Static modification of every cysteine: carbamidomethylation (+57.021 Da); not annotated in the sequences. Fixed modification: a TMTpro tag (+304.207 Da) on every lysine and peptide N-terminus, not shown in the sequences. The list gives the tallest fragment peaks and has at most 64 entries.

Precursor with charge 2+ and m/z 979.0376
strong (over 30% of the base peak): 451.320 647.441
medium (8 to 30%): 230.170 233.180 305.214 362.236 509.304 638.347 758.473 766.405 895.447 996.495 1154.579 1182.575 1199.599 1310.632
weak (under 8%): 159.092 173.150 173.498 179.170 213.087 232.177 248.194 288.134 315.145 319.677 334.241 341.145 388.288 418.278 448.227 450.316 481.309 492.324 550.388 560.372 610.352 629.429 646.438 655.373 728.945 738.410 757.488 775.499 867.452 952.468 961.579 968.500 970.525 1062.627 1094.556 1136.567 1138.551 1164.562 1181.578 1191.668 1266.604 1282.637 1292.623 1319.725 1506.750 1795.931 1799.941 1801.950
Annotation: 159.092 (imm W) | 288.134 (internal-TW) | 305.214 (tag ion) | 315.145 (internal-WQ) | 334.241 (a(1)) | 362.236 (b(1)) | 451.320 (y(1)) | 481.309 (a(2)) | 509.304 (b(2)) | 550.388 (y(2)) | 610.352 (a(3)) | 629.429 (y(3)-18) | 638.347 (b(3)) | 647.441 (y(3)) | 738.410 (a(4)) | 757.488 (y(4)-18) | 758.473 (y(4)-17) | 766.405 (b(4)) | 775.499 (y(4)) | 867.452 (a(5)) | 895.447 (b(5)) | 961.579 (y(5)) | 968.500 (a(6)) | 970.525 (parent-17(2+)) | 996.495 (b(6)) | 1062.627 (y(6)) | 1154.579 (a(7)) | 1164.562 (b(7)-18) | 1182.575 (b(7)) | 1191.668 (y(7)) | 1282.637 (a(8)) | 1292.623 (b(8)-18) | 1310.632 (b(8)) | 1319.725 (y(8)) | 1506.750 (b(10))
Candidates, best first:
- GFEQETWQPVK (0.99)
PTMs: only the fixed ones
Calculated mass: 1956.0602 Da
Error: +0.2 ppm
Cleavages seen: 10 of 10
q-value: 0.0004
Observed mass: 1956.061 Da
Residues whose order the peaks leave open: none

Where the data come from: Sample from Rattus norvegicus. Sample details: material: whole brain. Peptides were produced with trypsin as the protease. Recorded with HCD fragmentation (instrument: Orbitrap Fusion).